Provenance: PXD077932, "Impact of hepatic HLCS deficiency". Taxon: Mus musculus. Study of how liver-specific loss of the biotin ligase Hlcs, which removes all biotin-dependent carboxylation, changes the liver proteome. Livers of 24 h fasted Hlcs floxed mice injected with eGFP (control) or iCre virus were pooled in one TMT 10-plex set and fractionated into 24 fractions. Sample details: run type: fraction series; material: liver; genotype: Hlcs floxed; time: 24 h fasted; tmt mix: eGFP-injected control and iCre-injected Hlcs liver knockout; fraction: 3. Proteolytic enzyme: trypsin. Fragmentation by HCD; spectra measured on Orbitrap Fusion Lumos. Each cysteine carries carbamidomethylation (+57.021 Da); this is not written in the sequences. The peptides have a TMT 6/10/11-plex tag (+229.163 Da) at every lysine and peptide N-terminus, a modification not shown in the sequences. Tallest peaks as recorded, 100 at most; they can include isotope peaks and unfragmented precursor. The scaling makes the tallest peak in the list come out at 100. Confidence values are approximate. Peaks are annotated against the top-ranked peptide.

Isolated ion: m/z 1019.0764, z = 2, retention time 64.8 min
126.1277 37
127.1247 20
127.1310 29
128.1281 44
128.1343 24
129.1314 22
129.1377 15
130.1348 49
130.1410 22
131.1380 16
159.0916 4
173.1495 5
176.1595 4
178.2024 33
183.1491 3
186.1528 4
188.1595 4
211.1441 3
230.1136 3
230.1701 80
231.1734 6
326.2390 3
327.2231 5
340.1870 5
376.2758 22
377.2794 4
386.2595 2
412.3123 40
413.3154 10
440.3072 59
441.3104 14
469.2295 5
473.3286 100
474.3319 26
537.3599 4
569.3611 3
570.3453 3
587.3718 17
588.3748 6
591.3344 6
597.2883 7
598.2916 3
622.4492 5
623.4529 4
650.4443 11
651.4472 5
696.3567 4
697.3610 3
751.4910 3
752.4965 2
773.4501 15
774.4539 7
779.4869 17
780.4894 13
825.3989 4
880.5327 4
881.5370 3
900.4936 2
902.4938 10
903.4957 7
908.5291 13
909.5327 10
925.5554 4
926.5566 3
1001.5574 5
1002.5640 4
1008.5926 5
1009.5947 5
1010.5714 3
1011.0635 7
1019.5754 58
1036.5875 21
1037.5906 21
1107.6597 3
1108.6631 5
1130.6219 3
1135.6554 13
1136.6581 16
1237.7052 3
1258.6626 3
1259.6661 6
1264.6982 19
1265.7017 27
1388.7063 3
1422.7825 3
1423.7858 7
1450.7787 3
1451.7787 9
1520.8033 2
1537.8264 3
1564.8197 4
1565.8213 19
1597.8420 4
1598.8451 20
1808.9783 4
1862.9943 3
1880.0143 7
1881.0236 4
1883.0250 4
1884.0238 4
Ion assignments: 376.2758 y1, 473.3286 y2, 587.3718 y3, 773.4501 y4, 902.4938 y5, 1001.5574 y6, 1258.6626 y8, 1597.8420 y11, 327.2231 b1, 440.3072 b2, 537.3599 b3, 650.4443 b4, 779.4869 b5, 908.5291 b6, 1036.5875 b7, 1135.6554 b8, 1264.6982 b9, 1450.7787 b10, 1564.8197 b11, 569.3611 y3-H2O, 570.3453 y3-NH3, 412.3123 a2, 622.4492 a4, 751.4910 a5, 880.5327 a6, 1008.5926 a7, 1107.6597 a8, 1422.7825 a10, 183.1491 internal LP-CO, 211.1441 internal LP, 340.1870 internal PLE, 469.2295 internal PLEE, 597.2883 internal PLEEQ, 696.3567 internal PLEEQV, 159.0916 imm W, 230.1701 tag ion, 126.1277 tag reporter, 127.1247 tag reporter, 127.1310 tag reporter, 128.1281 tag reporter, 128.1343 tag reporter, 129.1314 tag reporter, 129.1377 tag reporter, 130.1348 tag reporter, 130.1410 tag reporter, 131.1380 tag reporter, 231.1734 tag ion iso1, 377.2794 y1 iso1, 413.3154 a2 iso1, 441.3104 b2 iso1, 474.3319 y2 iso1, 588.3748 y3 iso1, 598.2916 internal PLEEQ iso1, 651.4472 b4 iso1, 697.3610 internal PLEEQV iso1, 752.4965 a5 iso1, 774.4539 y4 iso1, 780.4894 b5 iso1, 881.5370 a6 iso1, 903.4957 y5 iso1, 909.5327 b6 iso1, 1002.5640 y6 iso1, 1009.5947 a7 iso1, 1037.5906 b7 iso1, 1136.6581 b8 iso1, 1265.7017 b9 iso1
Candidate: PLPLEEQVEWNPK, 99%
Bond coverage: 12 of 12; From protein: Lysophosphatidic acid phosphatase type 6 (Acp6, Q8BP40); Organism: Mus musculus; Order taken from the database: none